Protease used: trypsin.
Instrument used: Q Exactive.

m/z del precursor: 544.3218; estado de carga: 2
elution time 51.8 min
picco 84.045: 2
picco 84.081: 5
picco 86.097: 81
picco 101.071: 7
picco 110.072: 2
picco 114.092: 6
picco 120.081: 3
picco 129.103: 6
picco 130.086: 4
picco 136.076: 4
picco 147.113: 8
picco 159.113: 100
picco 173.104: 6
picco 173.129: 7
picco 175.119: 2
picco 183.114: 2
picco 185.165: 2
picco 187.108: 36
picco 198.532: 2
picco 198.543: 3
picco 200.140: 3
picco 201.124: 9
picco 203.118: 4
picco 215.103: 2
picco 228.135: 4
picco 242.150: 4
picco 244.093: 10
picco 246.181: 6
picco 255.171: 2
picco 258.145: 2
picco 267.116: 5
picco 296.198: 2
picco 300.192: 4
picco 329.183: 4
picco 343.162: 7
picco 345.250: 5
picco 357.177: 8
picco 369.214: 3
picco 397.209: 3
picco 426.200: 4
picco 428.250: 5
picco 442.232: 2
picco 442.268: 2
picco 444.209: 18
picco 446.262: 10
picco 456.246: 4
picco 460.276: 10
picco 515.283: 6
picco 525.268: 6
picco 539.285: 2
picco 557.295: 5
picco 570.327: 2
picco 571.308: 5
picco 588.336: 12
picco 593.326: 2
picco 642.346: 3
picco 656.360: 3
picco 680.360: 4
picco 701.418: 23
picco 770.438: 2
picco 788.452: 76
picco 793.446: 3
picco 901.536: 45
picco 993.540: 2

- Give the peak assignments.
  159.113,a2
86.097,immonium L/I
788.452,y7
901.536,y8
187.108,b2
701.418,y6
444.209,SLQD internal
588.336,y5
460.276,y4
244.093,QD internal
201.124,IS internal
147.113,y1
357.177,LQD internal
343.162,QDV internal
173.129,IS-CO internal
101.071,immonium Q
246.181,y2
129.103,y1-H2O
84.081,immonium K-NH3
571.308,y5-NH3
345.250,y3
130.086,y1-NH3
456.246,LQDV internal
329.183,SLQ internal
300.192,b3
242.150,LQ internal
369.214,b4-H2O
442.268,y4-H2O
183.114,IS-H2O internal
84.045,immonium Q-NH3
570.327,y5-H2O
215.103,DV internal
442.232,QDVV internal
770.438,y7-H2O

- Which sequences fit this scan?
  SVISLQDVVK
Confidence in the match: 0.99

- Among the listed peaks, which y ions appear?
  y1, y2, y3, y4, y5, y6, y7 and y8.

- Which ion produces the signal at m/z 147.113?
  Assignment for m/z 147.113: y1, i.e. the last residue (K), charge 1+.